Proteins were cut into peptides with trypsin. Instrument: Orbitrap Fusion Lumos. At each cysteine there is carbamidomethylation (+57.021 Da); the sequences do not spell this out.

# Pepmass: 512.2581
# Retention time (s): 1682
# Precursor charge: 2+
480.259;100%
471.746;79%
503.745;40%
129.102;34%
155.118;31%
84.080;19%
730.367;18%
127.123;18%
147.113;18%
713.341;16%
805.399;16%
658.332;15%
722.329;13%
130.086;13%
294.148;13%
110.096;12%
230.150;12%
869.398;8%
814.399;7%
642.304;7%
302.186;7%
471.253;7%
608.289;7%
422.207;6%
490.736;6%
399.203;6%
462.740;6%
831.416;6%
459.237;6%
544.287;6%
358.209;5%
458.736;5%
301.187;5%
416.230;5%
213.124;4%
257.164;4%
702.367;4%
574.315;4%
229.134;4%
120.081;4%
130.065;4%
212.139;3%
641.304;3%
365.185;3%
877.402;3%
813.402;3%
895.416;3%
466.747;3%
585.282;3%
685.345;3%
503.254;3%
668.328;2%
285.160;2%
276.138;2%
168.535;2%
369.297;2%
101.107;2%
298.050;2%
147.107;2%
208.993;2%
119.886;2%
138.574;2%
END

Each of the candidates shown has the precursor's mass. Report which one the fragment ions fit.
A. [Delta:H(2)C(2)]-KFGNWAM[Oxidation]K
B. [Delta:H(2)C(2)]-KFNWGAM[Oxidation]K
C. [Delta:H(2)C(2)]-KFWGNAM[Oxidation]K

Option B: [Delta:H(2)C(2)]-KFNWGAM[Oxidation]K. The counts of b and y ions that match are 10 for A, 12 for B and 9 for C.

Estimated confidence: highly likely, 90%
Interpreted peaks:
147.113: y1
294.148: y2
365.185: y3
422.207: y4
608.289: y5
722.329: y6
869.398: y7
155.118: b1
302.186: b2
416.230: b3
730.367: b6
877.402: b7
129.102: y1-H2O
130.086: y1-NH3
230.150: y2-CH4SO
276.138: y2-H2O
301.187: y3-CH4SO
358.209: y4-CH4SO
544.287: y5-CH4SO
658.332: y6-CH4SO
805.399: y7-CH4SO
285.160: b2-NH3
399.203: b3-NH3
585.282: b4-NH3
642.304: b5-NH3
713.341: b6-NH3
813.402: b7-CH4SO
127.123: a1
702.367: a6
480.259: parent-CH4SO 2+
503.254: parent-H2O 2+
503.745: parent-NH3 2+
84.080: imm K-NH3
101.107: imm K
120.081: imm F